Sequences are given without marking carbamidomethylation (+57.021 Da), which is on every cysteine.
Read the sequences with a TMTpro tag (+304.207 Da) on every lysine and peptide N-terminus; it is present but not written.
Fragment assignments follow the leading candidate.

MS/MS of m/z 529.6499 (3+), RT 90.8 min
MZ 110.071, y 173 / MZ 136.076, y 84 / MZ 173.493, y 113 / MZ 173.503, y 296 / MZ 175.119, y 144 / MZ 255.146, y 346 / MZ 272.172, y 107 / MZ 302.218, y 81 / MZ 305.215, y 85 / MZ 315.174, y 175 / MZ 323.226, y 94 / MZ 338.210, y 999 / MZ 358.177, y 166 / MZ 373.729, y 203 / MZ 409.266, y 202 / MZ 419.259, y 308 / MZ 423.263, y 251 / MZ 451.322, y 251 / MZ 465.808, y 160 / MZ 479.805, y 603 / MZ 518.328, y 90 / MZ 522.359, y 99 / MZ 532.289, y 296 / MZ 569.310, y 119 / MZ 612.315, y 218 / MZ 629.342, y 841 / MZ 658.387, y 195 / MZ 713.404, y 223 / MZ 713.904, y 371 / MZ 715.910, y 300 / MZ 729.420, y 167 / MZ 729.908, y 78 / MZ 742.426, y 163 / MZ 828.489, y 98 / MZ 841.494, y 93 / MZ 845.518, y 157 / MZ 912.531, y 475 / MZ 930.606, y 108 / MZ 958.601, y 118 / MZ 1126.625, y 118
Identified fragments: 451.322 (y1) | 841.494 (y4) | 912.531 (y5) | 729.420 (b4-NH3) | 136.076 (imm. Y) | 305.215 (intact tag)
Best match: LQEAQVYK [about even, 55%]
Precursor neutral mass: 1585.928 Da

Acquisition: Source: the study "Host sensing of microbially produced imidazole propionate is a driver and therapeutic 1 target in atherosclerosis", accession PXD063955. Sample: Mus musculus. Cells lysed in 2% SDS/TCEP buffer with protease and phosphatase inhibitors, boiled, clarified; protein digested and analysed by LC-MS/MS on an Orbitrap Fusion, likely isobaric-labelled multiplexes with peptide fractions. Proteins were subjected to digestion with trypsin. Mass spectrometer: Orbitrap Fusion. Fragmentation method: HCD.